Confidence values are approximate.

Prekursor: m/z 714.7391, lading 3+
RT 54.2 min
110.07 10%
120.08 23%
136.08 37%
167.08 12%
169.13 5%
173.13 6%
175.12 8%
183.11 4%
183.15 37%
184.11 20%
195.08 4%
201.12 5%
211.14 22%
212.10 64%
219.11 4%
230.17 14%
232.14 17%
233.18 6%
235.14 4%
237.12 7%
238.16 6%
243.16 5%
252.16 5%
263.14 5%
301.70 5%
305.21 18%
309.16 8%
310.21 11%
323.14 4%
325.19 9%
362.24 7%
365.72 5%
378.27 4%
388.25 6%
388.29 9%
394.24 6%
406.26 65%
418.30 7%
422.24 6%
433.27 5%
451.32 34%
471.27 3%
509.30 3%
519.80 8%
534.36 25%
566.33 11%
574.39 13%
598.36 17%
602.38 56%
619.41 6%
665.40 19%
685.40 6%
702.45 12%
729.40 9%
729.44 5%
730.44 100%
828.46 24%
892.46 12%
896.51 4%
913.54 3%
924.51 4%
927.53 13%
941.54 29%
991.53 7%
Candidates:
#1 (tmtpro)-TPVQPNPIVYMM(ox)K(tmtpro) (firm)
Modified residues: a TMTpro tag on the N-terminus, oxidation on M12 and a TMTpro tag on K13; Formula: C85[13C]14H162N18[15N]4O25S2; Calculated monoisotopic mass: 2141.1874 Da; Explained intensity: 74%; Backbone bonds with an ion: 9 of 12; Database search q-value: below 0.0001; Protein: NADH dehydrogenase [ubiquinone] 1 beta subcomplex subunit 10 (NDUFB10, O96000); Position in protein: 17-29; Protein's organism: Homo sapiens
Assigned peaks: 136.08 [imm(Y)], 183.15 [int(PI-CO)], 184.11 [int(PN-CO)], 211.14 [int(PI)], 212.10 [int(PN)], 235.14 [int(VY-CO)], 263.14 [int(VY)], 305.21 [cleaved tag], 309.16 [int(PNP)], 310.21 [int(PIV)], 325.19 [int(PVQ)], 378.27 [a1], 406.26 [b1], 422.24 [int(PVQP)], 451.32 [y1], 534.36 [y2-CH4SO], 574.39 [a3], 598.36 [y2], 602.38 [b3], 665.40 [y3-CH4SO], 702.45 [a4], 729.40 [y3], 730.44 [b4], 828.46 [y4-CH4SO], 892.46 [y4], 913.54 [a6], 924.51 [b6-NH3], 927.53 [y5-CH4SO], 941.54 [b6], 991.53 [y5]

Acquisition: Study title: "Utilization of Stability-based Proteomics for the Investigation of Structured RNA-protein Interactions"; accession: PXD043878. The material is from Homo sapiens. The sample: strain: LNCaP; material: nuclear lysate. enzyme=trypsin. Run on Orbitrap Exploris 480, fragmented with HCD.